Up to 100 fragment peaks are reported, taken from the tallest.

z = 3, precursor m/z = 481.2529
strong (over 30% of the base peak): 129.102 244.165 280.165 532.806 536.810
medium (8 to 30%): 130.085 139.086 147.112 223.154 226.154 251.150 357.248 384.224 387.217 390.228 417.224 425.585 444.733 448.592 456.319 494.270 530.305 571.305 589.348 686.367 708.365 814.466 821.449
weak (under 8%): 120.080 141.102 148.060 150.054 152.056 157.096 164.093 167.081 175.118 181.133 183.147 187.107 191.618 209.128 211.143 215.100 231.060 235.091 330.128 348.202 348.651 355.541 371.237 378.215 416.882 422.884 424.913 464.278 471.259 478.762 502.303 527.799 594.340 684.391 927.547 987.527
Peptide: S[+79.9663]PLHIKDDVLPK, probability 0.99
Modified residues: phosphorylation on S1
Formula: C62H105N16O21P
Calculated mass: 1440.7378 Da
Share of listed intensity explained: 74%
Bond coverage: 10 of 11
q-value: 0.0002
Protein's organism: Homo sapiens
Peak labels:
129.102  y_1-H2O
130.085  y_1-NH3
147.112  y_1
167.081  b_2-H3PO4
183.147  int(PL-CO)
187.107  int(DV-CO)
211.143  int(PL)
215.100  int(DV)
223.154  int(LH-CO)
226.154  y_2-H2O
231.060  int(DD)
244.165  y_2
251.150  int(LH)
280.165  b_3-H3PO4
330.128  int(DDV)
348.202  int(PLH)
355.541  y_9+++
357.248  y_3
387.217  b_7-H3PO4++
417.224  b_4-H3PO4
425.585  y_11+++
444.733  b_8-H3PO4++
448.592  precursor-H3PO4+++
456.319  y_4
464.278  y_8++
494.270  b_9-H3PO4++
530.305  b_5-H3PO4
532.806  y_9++
589.348  y_10++
686.367  y_6
814.466  y_7
927.547  y_8
987.527  b_9-H3PO4

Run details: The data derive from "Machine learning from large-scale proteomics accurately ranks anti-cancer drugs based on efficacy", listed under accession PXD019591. Biological source: Homo sapiens. Digestion of the proteins employed trypsin. The mass spectrometer used for acquisition was Q Exactive Plus.